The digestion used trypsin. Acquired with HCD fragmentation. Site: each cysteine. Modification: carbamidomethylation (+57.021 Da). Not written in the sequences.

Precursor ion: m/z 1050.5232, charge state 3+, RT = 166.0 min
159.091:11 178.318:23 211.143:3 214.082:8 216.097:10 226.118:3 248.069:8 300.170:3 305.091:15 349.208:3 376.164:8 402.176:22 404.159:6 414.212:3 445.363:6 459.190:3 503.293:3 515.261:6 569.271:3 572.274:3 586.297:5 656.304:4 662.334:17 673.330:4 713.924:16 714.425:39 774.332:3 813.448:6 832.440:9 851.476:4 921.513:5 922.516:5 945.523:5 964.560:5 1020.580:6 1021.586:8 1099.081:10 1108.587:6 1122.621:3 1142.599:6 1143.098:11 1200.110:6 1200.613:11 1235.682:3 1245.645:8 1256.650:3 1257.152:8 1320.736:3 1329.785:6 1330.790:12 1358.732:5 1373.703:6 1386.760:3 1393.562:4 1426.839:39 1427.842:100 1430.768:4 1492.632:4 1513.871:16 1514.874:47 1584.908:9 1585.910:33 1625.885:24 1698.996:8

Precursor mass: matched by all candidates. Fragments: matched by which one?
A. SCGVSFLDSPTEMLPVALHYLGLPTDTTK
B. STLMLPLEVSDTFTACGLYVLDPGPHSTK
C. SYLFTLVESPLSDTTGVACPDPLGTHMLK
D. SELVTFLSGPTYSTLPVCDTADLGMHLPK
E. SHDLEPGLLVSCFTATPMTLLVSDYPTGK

A, i.e. SCGVSFLDSPTEMLPVALHYLGLPTDTTK. b and y ions matched: 17 for A, 0 for B, 1 for C, 0 for D and 0 for E.

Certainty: near certain
Interpreted peaks: 1625.885 -> y15, 662.334 -> y6, 305.091 -> b3, 1200.613 -> y22++ iso1, 1143.098 -> y21++ iso1, 1099.081 -> y20++, 832.440 -> y8, 376.164 -> a4, 1257.152 -> y23++ iso1, 1245.645 -> y11, 248.069 -> b2, 813.448 -> y15++, 1142.599 -> y21++, 1108.587 -> y10, 1373.703 -> y25++, 404.159 -> b4, 1200.110 -> y22++, 945.523 -> y9, 1358.732 -> y12, 1393.562 -> b13-H2O, 1256.650 -> y23++, 459.190 -> internal-PTEM, 572.274 -> internal-PTEML, 349.208 -> y3, 414.212 -> internal-LHY
Probable co-eluting peptide: TNWLASPPLVVAYALAGTVR [z=2] - 216.097 -> b2, 402.176 -> b3, 503.293 -> y5, 515.261 -> b4, 586.297 -> b5, 673.330 -> b6, 921.513 -> y9, 1020.580 -> y10, 1329.785 -> y13, 1426.839 -> y14, 1513.871 -> y15, 1584.908 -> y16